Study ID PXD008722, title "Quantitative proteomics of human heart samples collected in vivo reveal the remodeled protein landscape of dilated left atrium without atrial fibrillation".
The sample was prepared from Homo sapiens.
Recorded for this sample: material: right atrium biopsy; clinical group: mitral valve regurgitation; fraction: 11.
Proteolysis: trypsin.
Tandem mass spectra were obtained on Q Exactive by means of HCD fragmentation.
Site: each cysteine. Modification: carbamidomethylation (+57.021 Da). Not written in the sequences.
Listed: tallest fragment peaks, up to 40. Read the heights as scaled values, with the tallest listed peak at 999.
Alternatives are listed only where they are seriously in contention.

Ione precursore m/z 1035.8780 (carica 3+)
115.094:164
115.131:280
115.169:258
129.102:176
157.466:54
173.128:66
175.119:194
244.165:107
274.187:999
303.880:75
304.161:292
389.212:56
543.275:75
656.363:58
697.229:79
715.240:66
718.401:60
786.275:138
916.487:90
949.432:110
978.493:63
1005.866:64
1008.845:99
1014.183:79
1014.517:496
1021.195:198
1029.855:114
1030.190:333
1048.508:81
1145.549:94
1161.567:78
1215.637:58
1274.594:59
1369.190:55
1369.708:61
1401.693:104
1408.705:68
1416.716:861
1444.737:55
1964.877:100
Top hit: TVGQCLETTAQRVPEREALVVLHEDVR (0.60)
Neutral mass: 3104.612 Da
Annotation:
  173.128 a2
  175.119 y1
  274.187 y2
  389.212 y3
  718.401 y12 2+
  978.493 b17 2+
  1029.855 parent-H2O 3+
  1030.190 parent-NH3 3+
  1215.637 y21-NH3 2+
  1416.716 b25 2+
  1444.737 b13